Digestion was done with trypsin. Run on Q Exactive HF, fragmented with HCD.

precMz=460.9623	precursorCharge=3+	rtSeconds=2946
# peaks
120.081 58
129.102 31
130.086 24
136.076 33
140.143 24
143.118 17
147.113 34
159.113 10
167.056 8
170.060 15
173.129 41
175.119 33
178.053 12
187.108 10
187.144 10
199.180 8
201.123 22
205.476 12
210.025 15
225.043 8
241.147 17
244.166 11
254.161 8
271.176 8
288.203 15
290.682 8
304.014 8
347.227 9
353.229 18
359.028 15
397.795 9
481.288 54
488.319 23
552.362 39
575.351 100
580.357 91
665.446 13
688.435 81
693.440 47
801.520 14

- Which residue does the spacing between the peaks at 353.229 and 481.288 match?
  The match is glutamine (Q): gap 128.059, residue mass 128.059.

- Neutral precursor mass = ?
  The calculation (m/z − 1.00728) × 3 returns 1379.865 Da.

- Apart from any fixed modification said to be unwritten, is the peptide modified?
  No, none to report.

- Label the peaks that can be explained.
  y1 +R = 175.119, y2 +L = 288.203, y4 +SL = 488.319, y5 +S = 575.351, y6 +L = 688.435, y7 +L = 801.520, b2 +RP = 254.161, b3 +V = 353.229, b4 +Q = 481.288, b4++ = 241.147, b5 +V = 580.357, b5++ = 290.682, b6 +L = 693.440, b6++ = 347.227, y2-NH3 = 271.176, a5 = 552.362, a6 = 665.446, internal LS-CO = 173.129, internal LS = 201.123

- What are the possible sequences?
  RPVQVLLSSLLR
ID confidence: near certain, 99%